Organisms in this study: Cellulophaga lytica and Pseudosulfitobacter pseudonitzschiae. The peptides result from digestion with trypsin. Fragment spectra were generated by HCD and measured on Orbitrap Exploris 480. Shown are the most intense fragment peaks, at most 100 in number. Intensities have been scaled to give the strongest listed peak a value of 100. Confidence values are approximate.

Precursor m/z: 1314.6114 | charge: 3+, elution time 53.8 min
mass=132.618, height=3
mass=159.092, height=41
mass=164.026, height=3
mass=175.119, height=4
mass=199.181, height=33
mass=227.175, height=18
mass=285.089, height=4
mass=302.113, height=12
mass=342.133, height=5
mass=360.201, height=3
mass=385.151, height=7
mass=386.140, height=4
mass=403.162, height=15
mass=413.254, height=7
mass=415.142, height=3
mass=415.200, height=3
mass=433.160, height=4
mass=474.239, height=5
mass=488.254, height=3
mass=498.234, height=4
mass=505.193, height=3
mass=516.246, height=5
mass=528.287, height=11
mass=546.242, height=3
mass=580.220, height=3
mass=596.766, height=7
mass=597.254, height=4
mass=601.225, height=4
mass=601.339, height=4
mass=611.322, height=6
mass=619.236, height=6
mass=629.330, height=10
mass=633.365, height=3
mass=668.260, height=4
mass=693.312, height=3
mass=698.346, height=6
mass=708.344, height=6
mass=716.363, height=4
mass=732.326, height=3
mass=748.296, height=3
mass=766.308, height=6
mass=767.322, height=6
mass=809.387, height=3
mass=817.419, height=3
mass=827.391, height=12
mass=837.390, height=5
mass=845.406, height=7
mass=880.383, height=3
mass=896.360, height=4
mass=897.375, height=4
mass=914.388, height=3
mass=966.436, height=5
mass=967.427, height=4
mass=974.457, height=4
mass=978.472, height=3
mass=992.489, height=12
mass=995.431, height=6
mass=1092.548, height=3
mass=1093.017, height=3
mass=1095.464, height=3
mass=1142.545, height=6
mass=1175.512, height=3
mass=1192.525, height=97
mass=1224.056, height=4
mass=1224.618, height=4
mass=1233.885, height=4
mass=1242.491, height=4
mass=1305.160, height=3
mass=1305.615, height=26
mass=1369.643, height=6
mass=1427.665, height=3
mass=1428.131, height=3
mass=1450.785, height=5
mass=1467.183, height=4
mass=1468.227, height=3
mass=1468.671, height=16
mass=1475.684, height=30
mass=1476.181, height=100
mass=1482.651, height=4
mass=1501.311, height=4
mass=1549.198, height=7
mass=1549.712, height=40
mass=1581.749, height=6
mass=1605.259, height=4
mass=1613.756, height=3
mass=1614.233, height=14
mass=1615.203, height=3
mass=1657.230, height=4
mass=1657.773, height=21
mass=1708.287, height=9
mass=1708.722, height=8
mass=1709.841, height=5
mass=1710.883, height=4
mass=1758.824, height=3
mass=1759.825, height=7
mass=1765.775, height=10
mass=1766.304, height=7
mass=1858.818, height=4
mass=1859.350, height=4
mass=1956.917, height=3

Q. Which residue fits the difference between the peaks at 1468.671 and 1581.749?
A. Subtraction gives 113.078, which matches the residue mass of leucine or isoleucine (L/I) (113.084).

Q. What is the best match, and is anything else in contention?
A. LIWDTSEFPDEYYVEVMDKLYIPEEEAYNGQR - 0.99

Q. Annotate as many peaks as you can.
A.
y1: 175.119
y3: 360.201
y4: 474.239
y6: 708.344
y7: 837.390
y8: 966.436
y9: 1095.464
y10: 1192.525
y10++: 596.766
y11: 1305.615
y12: 1468.671
y13: 1581.749
y14: 1709.841
y16++: 978.472
y22++: 1369.643
y24++: 1475.684
y25++: 1549.198
y26++: 1613.756
y27++: 1657.230
b2: 227.175
b3: 413.254
b4: 528.287
b5: 629.330
b6: 716.363
b7: 845.406
b8: 992.489
b14: 1758.824
y10-NH3: 1175.512
y24-NH3++: 1467.183
b5-H2O: 611.322
b6-H2O: 698.346
b7-H2O: 827.391
b8-H2O: 974.457
a2: 199.181
a5: 601.339
internal WD: 302.113
internal PDE: 342.133
internal WDT-H2O: 385.151
internal WDT: 403.162
internal IWD: 415.200
internal DTSE: 433.160
internal MDKL: 488.254
internal PDEY: 505.193
internal IWDT: 516.246
internal PDEYY: 668.260
internal PDEYYV: 767.322
immonium W: 159.092
y24++ M+1: 1476.181
b14 M+1: 1759.825

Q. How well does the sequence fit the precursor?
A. The deviation from the calculated m/z of 1314.6083 is +2.4 ppm.

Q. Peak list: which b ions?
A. b2, b3, b4, b5, b6, b7, b8 and b14.

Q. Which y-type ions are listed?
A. y1, y3, y4, y6, y7, y8, y9, y10, y11, y12, y13, y14, y16, y22, y24, y25, y26 and y27.

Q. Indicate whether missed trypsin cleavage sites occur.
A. Yes, 1: after K19.